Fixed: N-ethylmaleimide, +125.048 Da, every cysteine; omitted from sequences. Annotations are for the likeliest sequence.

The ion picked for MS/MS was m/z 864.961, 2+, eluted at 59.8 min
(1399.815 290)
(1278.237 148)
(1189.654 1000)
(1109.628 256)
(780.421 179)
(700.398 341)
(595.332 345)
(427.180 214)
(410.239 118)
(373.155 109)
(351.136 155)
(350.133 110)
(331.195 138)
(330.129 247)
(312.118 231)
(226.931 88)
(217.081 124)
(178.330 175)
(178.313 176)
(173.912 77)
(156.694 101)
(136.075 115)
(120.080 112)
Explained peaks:
- 331.195: y3+
- 780.421: y7+
- 1189.654: y11+
- 595.332: y11++
- 700.398: y13++
- 330.129: b3+
- 427.180: b4+
- 312.118: b3-H2O+
- 217.081: int(SE)
- 410.239: int(LPAQ)
- 136.075: Y immonium
Proposed sequence: (+42.01)-ASEPLPAQLSAYKPSK
Match confidence: 90%
Modified residues: acetylation on the N-terminus; Elemental formula: C78H125N19O25; Share of listed intensity explained: 63%; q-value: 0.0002; Protein match: BY PROTMAP: gi|472583799|gb|EMS21423.1| epidermal growth factor receptor substrate 15 [Rhodosporidium toruloides NP11] gi|647402217|emb|CDR48498.1| RHTO0S18e01376g1_1 [Rhodosporidium toruloides] (FGENESH: predicted gene_4.77, A0A0K3CD12); Protein positions: 2-17; Neutral mass: 1727.907 Da; Order not fixed by the main ion series: A1-E3, P6-L9, S10-K13, P14-K16

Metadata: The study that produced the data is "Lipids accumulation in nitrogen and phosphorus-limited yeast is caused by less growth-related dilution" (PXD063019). Species in the dataset: Yarrowia lipolytica and Rhodotorula toruloides. Proteins were subjected to digestion with trypsin. Fragmentation used: HCD.